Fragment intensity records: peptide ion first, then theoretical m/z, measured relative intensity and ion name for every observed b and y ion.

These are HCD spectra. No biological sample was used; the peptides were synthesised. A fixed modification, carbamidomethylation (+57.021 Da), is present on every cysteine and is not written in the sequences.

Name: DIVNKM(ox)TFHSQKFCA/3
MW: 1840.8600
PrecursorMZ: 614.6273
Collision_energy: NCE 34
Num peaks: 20
229.118 100 b2
250.086 69 y2
328.187 11 b3
397.154 13 y3
439.203 12 y7²⁺
525.249 27 y4
551.771 5 b9²⁺
563.261 6 y9²⁺
595.287 8 b10²⁺
636.779 13 y10²⁺
659.316 6 b11²⁺
700.826 16 y11²⁺
717.360 12 b6
740.340 31 y6
757.848 23 y12²⁺
807.382 18 y13²⁺
818.408 6 b7
877.398 26 y7
1024.467 7 y8
1125.515 9 y9

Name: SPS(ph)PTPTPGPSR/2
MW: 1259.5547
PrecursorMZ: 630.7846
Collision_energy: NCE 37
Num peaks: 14
175.119 7 y1
185.092 6 b2
307.666 2 y6²⁺
352.090 12 b3
356.193 13 y7²⁺
359.204 4 y3
406.717 4 y8²⁺
416.225 4 y4
455.243 5 y9²⁺
513.278 68 y5
614.326 10 y6
711.378 100 y7
812.426 22 y8
909.479 99 y9

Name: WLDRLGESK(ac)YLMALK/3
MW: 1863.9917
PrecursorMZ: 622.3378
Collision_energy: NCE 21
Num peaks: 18
147.113 4 y1
260.197 3 y2
300.171 11 b2
331.234 3 y3
454.767 3 y7²⁺
462.274 5 y4
479.243 3 b8²⁺
498.283 13 y8²⁺
564.296 13 b9²⁺
575.359 4 y5
645.828 6 b10²⁺
702.370 3 b11²⁺
725.908 11 y12²⁺
738.422 25 y6
783.421 100 y13²⁺
839.963 48 y14²⁺
859.950 4 b14²⁺
870.447 4 b7

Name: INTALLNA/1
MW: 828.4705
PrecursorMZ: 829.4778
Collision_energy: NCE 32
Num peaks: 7
204.098 18 y2
228.134 36 b2
317.182 7 y3
329.182 42 b3
400.219 100 b4
513.303 36 b5
626.387 8 b6

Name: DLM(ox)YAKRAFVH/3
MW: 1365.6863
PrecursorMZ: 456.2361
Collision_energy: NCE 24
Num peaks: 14
156.077 42 y1
229.118 18 b2
255.145 2 y2
315.180 2 y5²⁺
376.154 7 b3
379.227 4 y6²⁺
414.746 12 y7²⁺
447.729 2 b7²⁺
473.251 1 y4
496.277 55 y8²⁺
556.781 1 b9²⁺
569.795 100 y9²⁺
606.316 9 b10²⁺
626.337 5 y10²⁺

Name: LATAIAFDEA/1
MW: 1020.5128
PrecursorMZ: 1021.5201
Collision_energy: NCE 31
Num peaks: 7
185.128 30 b2
286.176 52 b3
357.213 100 b4
470.297 32 b5
481.193 7 y4
541.334 17 b6
688.403 5 b7

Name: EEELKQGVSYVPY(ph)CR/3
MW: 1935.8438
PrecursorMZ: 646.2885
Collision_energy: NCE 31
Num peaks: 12
175.119 3 y1
259.092 1 b2
338.120 35 y4²⁺
387.654 6 y5²⁺
388.135 3 b3
578.179 4 y3
675.232 100 y4
774.300 9 y5
937.364 3 y6
1000.495 5 b9
1024.396 7 y7
1163.558 4 b10

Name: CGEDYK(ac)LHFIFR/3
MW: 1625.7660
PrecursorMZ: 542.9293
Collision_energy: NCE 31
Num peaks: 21
175.119 14 y1
218.059 31 b2
322.187 14 y2
347.102 20 b3
360.203 39 y5²⁺
416.745 22 y6²⁺
435.271 27 y3
462.129 6 b4
501.798 61 y7²⁺
523.224 5 b8²⁺
582.340 71 y4
583.329 100 y8²⁺
640.843 97 y9²⁺
705.364 54 y10²⁺
719.399 89 y5
733.875 99 y11²⁺
795.298 4 b6
832.483 60 y6
908.382 2 b7
1002.588 17 y7
1280.679 3 y9

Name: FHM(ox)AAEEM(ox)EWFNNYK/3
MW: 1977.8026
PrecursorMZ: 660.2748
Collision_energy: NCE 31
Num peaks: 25
147.113 13 y1
285.135 46 b2
287.626 2 b5²⁺
310.176 19 y2
352.147 3 b6²⁺
416.668 8 b7²⁺
424.219 19 y3
432.170 20 b3
436.208 2 y6²⁺
490.186 7 b8²⁺
503.207 22 b4
538.262 47 y4
554.707 2 b9²⁺
574.244 38 b5
647.747 2 b10²⁺
685.330 100 y5
703.287 32 b6
721.281 1 b11²⁺
832.329 36 b7
871.410 55 y6
916.374 3 y14²⁺
979.365 8 b8
1000.452 27 y7
1108.407 15 b9
1147.488 4 y8

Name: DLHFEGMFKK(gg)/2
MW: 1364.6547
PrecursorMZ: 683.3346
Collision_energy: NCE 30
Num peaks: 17
261.156 46 y1
366.177 83 b3
389.251 30 y2
513.246 17 b4
536.319 13 y3
569.279 100 y8²⁺
625.821 16 y9²⁺
642.288 16 b5
667.360 7 y4
699.310 9 b6
724.381 33 y5
830.350 12 b7
853.424 34 y6
977.419 12 b8
1000.492 70 y7
1105.514 9 b9
1137.551 7 y8

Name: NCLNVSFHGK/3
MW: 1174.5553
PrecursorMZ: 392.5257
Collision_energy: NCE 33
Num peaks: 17
147.113 21 y1
171.100 6 y3²⁺
204.134 31 y2
244.634 6 y4²⁺
275.081 31 b2
288.150 17 y5²⁺
337.685 7 y6²⁺
341.193 66 y3
388.165 18 b3
394.706 7 y7²⁺
451.248 2 y8²⁺
488.262 28 y4
502.208 6 b4
575.294 100 y5
601.276 4 b5
674.362 27 y6
788.405 17 y7

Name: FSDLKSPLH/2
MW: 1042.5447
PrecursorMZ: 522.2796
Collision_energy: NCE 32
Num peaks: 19
156.077 100 y1
235.108 12 b2
269.161 8 y2
291.174 2 y5²⁺
347.716 11 y6²⁺
350.135 34 b3
366.214 30 y3
405.229 11 y7²⁺
448.745 31 y8²⁺
453.246 35 y4
463.219 5 b4
581.341 29 y5
591.314 4 b5
678.346 10 b6
694.425 17 y6
775.398 5 b7
809.452 22 y7
888.483 15 b8
896.484 17 y8

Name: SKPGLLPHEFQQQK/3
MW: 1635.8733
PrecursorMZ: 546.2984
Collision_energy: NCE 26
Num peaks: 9
147.113 1 y1
216.134 19 b2
521.259 4 y8²⁺
577.801 2 y9²⁺
662.854 4 y11²⁺
678.357 2 y5
711.380 100 y12²⁺
807.400 2 y6
1041.511 13 y8